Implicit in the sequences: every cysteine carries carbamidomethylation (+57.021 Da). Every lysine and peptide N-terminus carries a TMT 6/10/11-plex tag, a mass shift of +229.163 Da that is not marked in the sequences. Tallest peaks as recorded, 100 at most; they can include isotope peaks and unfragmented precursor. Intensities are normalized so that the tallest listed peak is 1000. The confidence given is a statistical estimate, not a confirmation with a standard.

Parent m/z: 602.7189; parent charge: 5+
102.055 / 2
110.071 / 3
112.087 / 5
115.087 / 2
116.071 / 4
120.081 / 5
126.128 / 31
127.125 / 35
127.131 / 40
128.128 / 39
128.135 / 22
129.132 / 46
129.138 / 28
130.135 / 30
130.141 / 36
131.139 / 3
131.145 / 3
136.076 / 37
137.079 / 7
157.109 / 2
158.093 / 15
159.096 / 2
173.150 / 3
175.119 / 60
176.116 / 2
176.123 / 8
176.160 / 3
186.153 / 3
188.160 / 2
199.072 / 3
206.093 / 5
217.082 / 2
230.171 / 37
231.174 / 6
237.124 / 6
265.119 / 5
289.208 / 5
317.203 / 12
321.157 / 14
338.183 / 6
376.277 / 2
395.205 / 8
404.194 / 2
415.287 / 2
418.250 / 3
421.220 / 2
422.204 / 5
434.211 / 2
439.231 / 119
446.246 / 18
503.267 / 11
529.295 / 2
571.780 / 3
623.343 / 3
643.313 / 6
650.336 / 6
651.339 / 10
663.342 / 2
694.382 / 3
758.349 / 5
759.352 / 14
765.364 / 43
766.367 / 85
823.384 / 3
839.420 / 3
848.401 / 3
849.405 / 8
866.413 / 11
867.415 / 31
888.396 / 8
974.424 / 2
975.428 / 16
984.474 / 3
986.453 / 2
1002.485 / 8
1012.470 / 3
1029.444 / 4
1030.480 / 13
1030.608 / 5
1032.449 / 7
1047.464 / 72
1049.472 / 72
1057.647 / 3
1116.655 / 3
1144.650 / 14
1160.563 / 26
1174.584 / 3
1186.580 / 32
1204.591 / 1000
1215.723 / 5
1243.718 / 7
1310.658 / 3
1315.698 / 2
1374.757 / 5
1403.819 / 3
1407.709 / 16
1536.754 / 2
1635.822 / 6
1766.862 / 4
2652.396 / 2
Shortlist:
* GNQSGKNVMVEPHRHEGVFICR	60%
Precursor neutral mass: 3008.558 Da
Fragment annotation:
102.055 E immonium
110.071 H immonium
112.087 R-17 immonium
120.081 F immonium
126.128 reporter ion
127.125 reporter ion
127.131 reporter ion
128.128 reporter ion
128.135 reporter ion
129.132 reporter ion
129.138 reporter ion
130.135 reporter ion
130.141 reporter ion
131.139 reporter ion
131.145 reporter ion
157.109 y_1-18
158.093 y_1-17
159.096 y_1-17 iso1
175.119 y_1
176.123 y_1 iso1
230.171 intact tag
231.174 intact tag iso1
529.295 b_3
694.382 y_5
1030.608 b_6
1116.655 a_7
1144.650 b_7
1215.723 a_8
1243.718 b_8
1310.658 y_10
1374.757 b_9
1407.709 y_11
1536.754 y_12
1635.822 y_13
1766.862 y_14

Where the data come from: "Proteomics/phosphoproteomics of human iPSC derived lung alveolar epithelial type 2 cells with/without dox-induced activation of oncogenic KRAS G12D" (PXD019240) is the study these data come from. This one is from Homo sapiens. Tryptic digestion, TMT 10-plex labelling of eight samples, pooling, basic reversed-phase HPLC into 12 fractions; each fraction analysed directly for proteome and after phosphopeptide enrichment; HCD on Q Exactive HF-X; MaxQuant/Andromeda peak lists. Sample details: strain: iPSC line with NKX2-1 GFP and SFTPC tdTomato reporters; material: iPSC-derived alveolar epithelial type 2 cells; genotype: doxycycline-inducible KRAS G12D in AAVS1; extract: whole proteome; tmt mix: doxycycline vs vehicle. The digest was prepared with trypsin. Data acquired on Q Exactive HF-X. Processing: isotope clusters collapsed and converted to charge 1; other peaks left as measured.